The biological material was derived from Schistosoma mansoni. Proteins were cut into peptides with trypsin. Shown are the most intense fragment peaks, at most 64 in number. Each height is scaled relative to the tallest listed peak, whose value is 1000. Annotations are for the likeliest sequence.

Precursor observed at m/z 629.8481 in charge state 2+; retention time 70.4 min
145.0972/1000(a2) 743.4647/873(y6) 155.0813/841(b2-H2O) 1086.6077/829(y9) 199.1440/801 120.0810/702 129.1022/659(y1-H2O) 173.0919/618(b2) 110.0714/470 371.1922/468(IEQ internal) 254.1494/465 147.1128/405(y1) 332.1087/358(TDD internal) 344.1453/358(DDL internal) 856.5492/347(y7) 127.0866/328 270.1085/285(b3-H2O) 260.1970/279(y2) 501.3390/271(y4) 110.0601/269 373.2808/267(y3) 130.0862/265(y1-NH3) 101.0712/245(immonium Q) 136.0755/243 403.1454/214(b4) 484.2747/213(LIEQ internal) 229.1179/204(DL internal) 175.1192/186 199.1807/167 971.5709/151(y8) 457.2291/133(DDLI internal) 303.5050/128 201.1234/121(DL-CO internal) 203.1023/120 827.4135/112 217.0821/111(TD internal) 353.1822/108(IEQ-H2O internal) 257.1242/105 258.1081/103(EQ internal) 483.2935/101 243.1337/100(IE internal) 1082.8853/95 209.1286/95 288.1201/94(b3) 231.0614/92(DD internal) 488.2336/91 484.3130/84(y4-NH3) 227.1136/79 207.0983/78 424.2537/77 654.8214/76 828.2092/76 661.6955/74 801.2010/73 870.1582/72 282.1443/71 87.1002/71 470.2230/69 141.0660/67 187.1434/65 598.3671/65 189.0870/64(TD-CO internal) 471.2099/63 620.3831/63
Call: ATDDLIEQLLK
Reliability: very strong
Other contenders: none found
Calculated mass: 1257.6816 Da; Backbone bonds with an ion: 8 of 10; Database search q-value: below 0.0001; Source protein: HEAT repeat protein (G4LVD2); Species: Schistosoma mansoni; Measured neutral mass: 1257.682 Da; Order taken from the database: A1-T2, I6-E7